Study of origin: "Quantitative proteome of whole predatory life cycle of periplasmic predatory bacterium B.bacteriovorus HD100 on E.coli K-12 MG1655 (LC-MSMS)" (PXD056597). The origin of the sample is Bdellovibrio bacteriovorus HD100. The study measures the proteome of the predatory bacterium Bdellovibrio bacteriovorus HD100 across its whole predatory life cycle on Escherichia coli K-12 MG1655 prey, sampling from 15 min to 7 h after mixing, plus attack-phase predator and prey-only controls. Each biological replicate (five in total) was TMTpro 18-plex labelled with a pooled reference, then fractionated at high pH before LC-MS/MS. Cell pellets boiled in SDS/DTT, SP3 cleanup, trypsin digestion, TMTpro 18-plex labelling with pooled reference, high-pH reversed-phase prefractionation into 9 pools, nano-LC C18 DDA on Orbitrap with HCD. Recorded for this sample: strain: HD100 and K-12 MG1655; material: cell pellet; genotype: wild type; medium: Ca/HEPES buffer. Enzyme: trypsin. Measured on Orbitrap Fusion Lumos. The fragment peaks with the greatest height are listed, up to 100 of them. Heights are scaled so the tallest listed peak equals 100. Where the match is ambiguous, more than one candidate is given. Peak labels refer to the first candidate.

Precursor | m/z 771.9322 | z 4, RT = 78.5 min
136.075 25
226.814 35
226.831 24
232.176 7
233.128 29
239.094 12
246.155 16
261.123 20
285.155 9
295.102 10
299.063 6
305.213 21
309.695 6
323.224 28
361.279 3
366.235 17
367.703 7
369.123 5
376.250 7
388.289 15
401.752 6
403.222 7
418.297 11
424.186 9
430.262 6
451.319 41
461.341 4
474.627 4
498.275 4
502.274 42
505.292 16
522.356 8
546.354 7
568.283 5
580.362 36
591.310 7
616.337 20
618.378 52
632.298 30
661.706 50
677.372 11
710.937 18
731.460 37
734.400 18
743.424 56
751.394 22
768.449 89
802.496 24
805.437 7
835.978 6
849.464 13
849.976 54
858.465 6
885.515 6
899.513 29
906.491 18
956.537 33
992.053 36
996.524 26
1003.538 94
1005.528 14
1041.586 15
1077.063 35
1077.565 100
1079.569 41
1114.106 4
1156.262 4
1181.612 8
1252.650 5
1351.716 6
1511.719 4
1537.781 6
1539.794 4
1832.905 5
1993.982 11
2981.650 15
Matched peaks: y5 1003.538; b9++ 768.449; y3 743.424; b10++ 849.976; b3 618.378; y5++ 502.274; y1 451.319; b4 731.460; b13++ 992.053; y2 580.362; b12++ 956.537; internal PY-CO 233.128; b11++ 899.513; imm(Y) 136.075; b5 802.496; intact tag 305.213; internal PY 261.123; y4 906.491; internal GEK[+304.2071]D 734.400; b8++ 710.937; b2 505.292; b14++ 1041.586; internal VNA 285.155; internal PYY 424.186; b1 376.250
Suggested sequence: [+304.2071]-AELLAGEK[+304.2071]DYVNAVPYYEK[+304.2071] (prob. 99%)
Monoisotopic mass: 3083.7001 Da; Mass error: -0.1 ppm; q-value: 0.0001; Taxon: Bdellovibrio bacteriovorus; Observed mass: 3083.700 Da; Order not shown by the fragments: G6-K8